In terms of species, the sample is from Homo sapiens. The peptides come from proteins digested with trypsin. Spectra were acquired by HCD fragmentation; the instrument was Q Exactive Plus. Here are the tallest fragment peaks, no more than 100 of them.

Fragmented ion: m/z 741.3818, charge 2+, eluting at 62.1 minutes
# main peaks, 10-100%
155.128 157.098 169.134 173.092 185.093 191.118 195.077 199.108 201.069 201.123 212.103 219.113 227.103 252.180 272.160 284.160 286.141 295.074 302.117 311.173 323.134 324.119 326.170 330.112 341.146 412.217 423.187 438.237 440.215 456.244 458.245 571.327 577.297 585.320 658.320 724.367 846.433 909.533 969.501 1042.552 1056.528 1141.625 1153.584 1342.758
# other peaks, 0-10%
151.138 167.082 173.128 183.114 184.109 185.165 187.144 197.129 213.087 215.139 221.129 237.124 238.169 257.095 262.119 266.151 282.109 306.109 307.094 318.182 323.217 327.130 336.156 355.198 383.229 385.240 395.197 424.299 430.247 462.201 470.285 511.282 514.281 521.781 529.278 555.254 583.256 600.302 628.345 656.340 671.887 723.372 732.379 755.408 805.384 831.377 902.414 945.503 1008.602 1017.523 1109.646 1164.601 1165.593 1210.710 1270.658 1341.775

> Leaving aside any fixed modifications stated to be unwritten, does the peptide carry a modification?
Yes - a SILAC label on K13.

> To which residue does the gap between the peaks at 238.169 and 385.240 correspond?
The spacing comes out at 147.071. That corresponds to phenylalanine (F), residue mass 147.068.

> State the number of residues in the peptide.
Residues: 13.

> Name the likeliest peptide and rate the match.
NPEVPVNFAEFSK[Label:2H(4)]
Confidence: 0.99

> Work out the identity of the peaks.
y1 at 151.138, a2 at 184.109, b2-17 at 195.077, b2 at 212.103, y2 at 238.169, internal PVN at 311.173, b3-18 at 323.134, b3-17 at 324.119, internal PEV at 326.170, b3 at 341.146, y3 at 385.240, a4 at 412.217, b4-17 at 423.187, b4 at 440.215, internal NFAE at 462.201, y4 at 514.281, y9(2+) at 521.781, internal PVNFA at 529.278, y5 at 585.320, internal PVNFAE at 658.320, y6 at 732.379, y7 at 846.433, y8 at 945.503, y9 at 1042.552, y10 at 1141.625, y11 at 1270.658